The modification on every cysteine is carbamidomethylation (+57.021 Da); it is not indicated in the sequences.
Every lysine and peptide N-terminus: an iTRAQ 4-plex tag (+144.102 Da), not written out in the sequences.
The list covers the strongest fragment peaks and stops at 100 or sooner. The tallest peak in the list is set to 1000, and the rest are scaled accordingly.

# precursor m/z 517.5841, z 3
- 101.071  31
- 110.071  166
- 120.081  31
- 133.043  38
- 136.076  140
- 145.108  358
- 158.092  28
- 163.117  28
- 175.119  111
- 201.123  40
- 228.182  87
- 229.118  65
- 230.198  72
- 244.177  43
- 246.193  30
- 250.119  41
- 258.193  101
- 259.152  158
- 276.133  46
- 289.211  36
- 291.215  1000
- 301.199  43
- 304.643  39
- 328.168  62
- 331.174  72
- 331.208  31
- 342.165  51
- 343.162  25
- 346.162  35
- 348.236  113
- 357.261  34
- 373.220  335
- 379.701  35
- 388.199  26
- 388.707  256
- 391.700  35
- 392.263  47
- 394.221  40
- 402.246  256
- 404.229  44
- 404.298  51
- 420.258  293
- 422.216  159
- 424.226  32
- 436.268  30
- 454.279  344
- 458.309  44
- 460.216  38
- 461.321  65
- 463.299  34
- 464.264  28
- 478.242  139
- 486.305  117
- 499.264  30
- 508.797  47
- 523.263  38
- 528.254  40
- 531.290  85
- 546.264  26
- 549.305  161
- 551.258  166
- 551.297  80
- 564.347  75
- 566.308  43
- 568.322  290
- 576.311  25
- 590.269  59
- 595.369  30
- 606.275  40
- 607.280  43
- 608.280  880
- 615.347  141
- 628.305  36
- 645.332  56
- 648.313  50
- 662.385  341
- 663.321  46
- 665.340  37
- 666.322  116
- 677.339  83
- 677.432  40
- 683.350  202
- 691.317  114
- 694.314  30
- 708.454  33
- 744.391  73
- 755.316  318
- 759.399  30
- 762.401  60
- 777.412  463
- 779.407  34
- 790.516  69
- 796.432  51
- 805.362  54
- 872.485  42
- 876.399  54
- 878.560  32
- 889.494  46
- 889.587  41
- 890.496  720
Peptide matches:
* NYEGM(ox)IDNYK: 0.99
Modified residues: oxidation on M5
Chemical formula: C62[13C]6H103N15[15N]2O22S
Theoretical neutral mass: 1549.7326 Da
Matched intensity: 42%
Cleavages seen: 9 of 9
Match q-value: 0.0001
Protein match: Outer dense fiber protein 2 (Odf2, A3KGV1)
Observed mass: 1549.730 Da
Order taken from the database: none
Peak identities:
136.076  imm(Y)
145.108  cleaved tag
259.152  b1
291.215  y1
343.162  int. IDN
394.221  a2
422.216  b2
436.268  y2-H2O
454.279  y2
523.263  a3
551.258  b3
551.297  y3-NH3
568.322  y3
590.269  b4-H2O
608.280  b4
665.340  y4-H2O
666.322  y4-NH3
683.350  y4
691.317  b5-CH4SO
755.316  b5
779.407  y5-NH3
796.432  y5

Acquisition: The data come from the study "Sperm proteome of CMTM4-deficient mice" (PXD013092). The analysed material came from Mus musculus. Sample details: material: sperm; itraq mix: Cmtm4 knockout and wild type. The digest was prepared with trypsin. The data come from Q Exactive.